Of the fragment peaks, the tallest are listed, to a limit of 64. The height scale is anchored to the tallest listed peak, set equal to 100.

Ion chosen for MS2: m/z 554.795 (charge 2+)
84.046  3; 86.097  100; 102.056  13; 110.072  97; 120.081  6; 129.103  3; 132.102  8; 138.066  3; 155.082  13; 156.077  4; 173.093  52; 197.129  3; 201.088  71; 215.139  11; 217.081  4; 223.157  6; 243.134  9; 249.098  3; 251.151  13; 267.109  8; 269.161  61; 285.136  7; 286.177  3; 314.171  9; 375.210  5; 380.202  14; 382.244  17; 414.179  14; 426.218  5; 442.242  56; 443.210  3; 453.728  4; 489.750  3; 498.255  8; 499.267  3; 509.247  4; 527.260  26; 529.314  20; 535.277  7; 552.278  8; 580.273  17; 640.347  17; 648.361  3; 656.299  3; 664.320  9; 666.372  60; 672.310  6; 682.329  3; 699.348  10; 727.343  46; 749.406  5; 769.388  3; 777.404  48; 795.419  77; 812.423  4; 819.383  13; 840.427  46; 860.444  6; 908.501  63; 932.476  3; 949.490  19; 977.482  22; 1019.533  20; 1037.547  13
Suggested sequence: AEIEHFIHI
Confidence: 0.55
Could also be: AEIEHFIHL (confidence 0.40)
Measured neutral mass: 1107.575 Da
Ion assignments, taking the likeliest candidate: 132.10: y1; 269.16: y2; 382.24: y3; 529.31: y4; 666.37: y5; 795.42: y6; 908.50: y7; 1037.55: y8; 201.09: b2; 314.17: b3; 443.21: b4; 580.27: b5; 727.34: b6; 840.43: b7; 977.48: b8; 251.15: y2-H2O; 777.40: y6-H2O; 1019.53: y8-H2O; 173.09: a2; 286.18: a3; 552.28: a5; 699.35: a6; 949.49: a8; 215.14: int(EI-CO); 243.13: int(EI); 249.10: int(EH-H2O); 267.11: int(EH); 285.14: int(HF); 414.18: int(EHF); 527.26: int(IEHF); 535.28: int(HFIH); 84.05: immonium E-H2O; 86.10: immonium L/I; 102.06: immonium E; 110.07: immonium H; 120.08: immonium F

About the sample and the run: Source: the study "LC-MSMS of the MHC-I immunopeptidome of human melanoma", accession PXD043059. Organism(s): Homo sapiens. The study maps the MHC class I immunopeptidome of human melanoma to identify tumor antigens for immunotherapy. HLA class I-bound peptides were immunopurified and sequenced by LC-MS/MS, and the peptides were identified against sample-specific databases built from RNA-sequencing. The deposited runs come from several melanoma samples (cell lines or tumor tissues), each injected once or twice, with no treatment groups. Experimental condition: extract: MHC class I immunoprecipitated peptides. Protease digestion: not performed. Spectra from orbitrap.